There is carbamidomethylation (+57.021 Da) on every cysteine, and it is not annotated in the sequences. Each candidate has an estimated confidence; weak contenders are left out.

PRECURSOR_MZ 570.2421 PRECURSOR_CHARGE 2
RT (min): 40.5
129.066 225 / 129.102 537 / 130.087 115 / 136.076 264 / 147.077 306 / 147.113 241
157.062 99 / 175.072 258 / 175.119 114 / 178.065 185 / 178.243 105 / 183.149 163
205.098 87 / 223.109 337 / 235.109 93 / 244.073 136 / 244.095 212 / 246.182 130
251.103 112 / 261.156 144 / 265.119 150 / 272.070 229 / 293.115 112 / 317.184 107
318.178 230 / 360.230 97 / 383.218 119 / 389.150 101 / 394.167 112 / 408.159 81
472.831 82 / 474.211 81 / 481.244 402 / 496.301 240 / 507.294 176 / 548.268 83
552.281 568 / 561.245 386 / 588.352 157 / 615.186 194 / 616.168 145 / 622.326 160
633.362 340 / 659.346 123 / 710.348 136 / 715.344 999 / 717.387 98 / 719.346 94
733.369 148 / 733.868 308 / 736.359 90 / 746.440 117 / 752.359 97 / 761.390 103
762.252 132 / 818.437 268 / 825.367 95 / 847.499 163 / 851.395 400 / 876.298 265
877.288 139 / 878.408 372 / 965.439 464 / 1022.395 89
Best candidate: QCDNDFNVK
Reliability: 99%
Chemical formula: C46H70N14O18S; Precursor mass error: -1.5 ppm; Intensity explained: 27%; Backbone bonds with an ion: 7 of 8; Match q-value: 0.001; Protein match: DUF19 domain-containing protein (nspg-14, Q95Y29); Taxon: Caenorhabditis elegans; Order taken from the database: Q1-C2
Peak assignments: y1-H2O 129.10, y1-NH3 130.09, y1 147.11, y2 246.18, b2-NH3 272.07, y3 360.23, y4 507.29, prec-H2O++ 561.25, b5-H2O 615.19, b5-NH3 616.17, y5 622.33, y6-NH3 719.35, y6 736.36, b6-H2O 762.25, y7 851.40, b7-H2O 876.30, b7-NH3 877.29
Probable second peptide in the scan: SSSYYAYGNK (2+), giving b2 175.07, y2 261.16, y3 318.18, y4 481.24, y5 552.28, y6 715.34, y7 878.41, y8 965.44

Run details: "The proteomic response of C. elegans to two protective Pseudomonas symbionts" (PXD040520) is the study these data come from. Sampled organism(s): Caenorhabditis elegans. Experimental condition: material: whole body; genotype: wild type; treatment: Escherichia coli OP50 (control); time: 12 h post L4 (young adult); medium: peptone-free medium plates. Digest: trypsin. For these measurements the instrument was Orbitrap Fusion Lumos and fragmentation was done by HCD.